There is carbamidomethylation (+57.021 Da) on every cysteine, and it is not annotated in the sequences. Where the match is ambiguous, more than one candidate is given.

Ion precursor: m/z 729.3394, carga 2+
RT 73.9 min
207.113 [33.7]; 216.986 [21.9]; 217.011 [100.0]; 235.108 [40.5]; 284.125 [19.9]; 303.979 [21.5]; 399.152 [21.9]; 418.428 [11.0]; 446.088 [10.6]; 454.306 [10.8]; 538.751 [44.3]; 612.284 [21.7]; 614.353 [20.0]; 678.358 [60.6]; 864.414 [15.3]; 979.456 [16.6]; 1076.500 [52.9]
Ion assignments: y(6) at 678.358; y(8) +AD at 864.414; y(9) +D at 979.456; y(10) +P at 1076.500; y(10)++ at 538.751; y(11)++ +F at 612.284; b(2) +SF at 235.108; a(2) at 207.113; int(PDA) at 284.125; int(PDAD) at 399.152
First choice: SFFPDADPTAYAR
Chance of being right: 90%
PTMs: none
Molecular formula: C67H92N16O21
Monoisotopic mass: 1456.6623 Da
Precursor mass error: +1.3 ppm
Bonds covered: 5 of 12
Protein match: Recoverin a (rcvrna, Q4V8S2)
Position in protein: 55-67
Species: Danio rerio
Observed mass: 1456.664 Da
Specificity: one end was not made by the enzyme
Order taken from the database: S1-F2, A6-D7, P8-R13

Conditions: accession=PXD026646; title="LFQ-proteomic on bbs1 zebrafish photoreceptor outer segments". The sample material stems from Danio rerio. Proteins were subjected to digestion with trypsin. Note that the data were acquired on Q Exactive HF with HCD fragmentation.